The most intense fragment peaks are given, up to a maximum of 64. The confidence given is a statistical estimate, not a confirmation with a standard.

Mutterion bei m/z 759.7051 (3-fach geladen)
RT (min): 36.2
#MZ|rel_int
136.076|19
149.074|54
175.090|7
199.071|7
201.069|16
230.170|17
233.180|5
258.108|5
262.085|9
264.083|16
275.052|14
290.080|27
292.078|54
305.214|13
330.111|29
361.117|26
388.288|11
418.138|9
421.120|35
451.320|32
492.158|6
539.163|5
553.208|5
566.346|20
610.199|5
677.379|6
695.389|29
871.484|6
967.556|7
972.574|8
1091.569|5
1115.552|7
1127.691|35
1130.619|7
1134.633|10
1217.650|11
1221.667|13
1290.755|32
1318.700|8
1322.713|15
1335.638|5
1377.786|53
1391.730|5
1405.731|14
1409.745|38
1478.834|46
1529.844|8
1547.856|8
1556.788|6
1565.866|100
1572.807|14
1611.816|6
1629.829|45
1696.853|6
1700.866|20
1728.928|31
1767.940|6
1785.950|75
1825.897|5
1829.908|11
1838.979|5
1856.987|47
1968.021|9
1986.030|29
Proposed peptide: MC[Carbamidomethyl]EAGYSTSYK[TMTpro]EDK[TMTpro] (99%)
Mods: carbamidomethylation on C2, a TMTpro tag on K11 and a TMTpro tag on K14 | Intensity explained: 63% | Protein: Cathepsin B (Ctsb, P00787) | Location: 210-223 | Measured neutral mass: 2276.093 Da
Peak annotations:
- 136.076: immonium Y
- 258.108: int. EAG
- 262.085: int. C[Carbamidomethyl]E-CO
- 264.083: a2+
- 290.080: int. C[Carbamidomethyl]E
- 292.078: b2+
- 305.214: cleaved tag
- 361.117: int. C[Carbamidomethyl]EA
- 418.138: int. C[Carbamidomethyl]EAG
- 421.120: b3+
- 451.320: y1+
- 492.158: b4+
- 566.346: y2+
- 677.379: y3-H2O+
- 695.389: y3+
- 1127.691: y4+
- 1290.755: y5+
- 1377.786: y6+
- 1478.834: y7+
- 1547.856: y8-H2O+
- 1565.866: y8+
- 1728.928: y9+
- 1767.940: y10-H2O+
- 1785.950: y10+
- 1838.979: y11-H2O+
- 1856.987: y11+
- 1968.021: y12-H2O+
- 1986.030: y12+

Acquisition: Species sampled: Rattus norvegicus. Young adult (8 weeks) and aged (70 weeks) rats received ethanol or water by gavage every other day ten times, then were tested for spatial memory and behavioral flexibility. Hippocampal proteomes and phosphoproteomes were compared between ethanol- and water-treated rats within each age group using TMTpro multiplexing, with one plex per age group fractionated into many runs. Sample details: material: hippocampus; time: young adult (8 weeks old at start); tmt mix: ethanol gavage and water gavage rats; fraction: 17. For digestion, trypsin was used. The instrument in this experiment was Q Exactive HF.